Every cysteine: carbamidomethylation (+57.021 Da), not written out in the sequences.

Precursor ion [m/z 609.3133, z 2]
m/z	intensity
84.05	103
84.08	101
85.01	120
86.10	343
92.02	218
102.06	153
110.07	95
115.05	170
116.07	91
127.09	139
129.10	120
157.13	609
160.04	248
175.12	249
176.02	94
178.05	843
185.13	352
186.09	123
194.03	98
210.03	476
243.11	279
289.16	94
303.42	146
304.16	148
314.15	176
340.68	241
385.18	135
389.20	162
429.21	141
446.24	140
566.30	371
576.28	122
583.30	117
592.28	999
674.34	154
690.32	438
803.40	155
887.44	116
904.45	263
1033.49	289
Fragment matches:
175.12  y1 +R
289.16  y2 +N
576.28  y5 +TGE
690.32  y6 +N
803.40  y7 +I
904.45  y8 +T
1033.49  y9 +E
185.13  b2 +AI
157.13  a2
84.05  immonium E-H2O
86.10  immonium L/I
102.06  immonium E
Possible sequences:
1. AIETINTGENR, probability 99%
Theoretical neutral mass: 1216.6048 Da; Precursor error: +6.0 ppm; Intensity explained: 34%; Bonds covered: 7 of 10; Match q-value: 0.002; From protein: Putative Response regulator, CheY-like (NITINOP_1548, A0A0S4KVV2); Protein positions: 52-62; Stretches of unproven order: A1-I2, T7-E9

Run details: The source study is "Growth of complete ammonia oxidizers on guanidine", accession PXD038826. Biological source: Candidatus Nitrospira inopinata. The protein sample was treated with trypsin for digestion. Tandem mass spectra were obtained on Q Exactive HF by means of HCD fragmentation.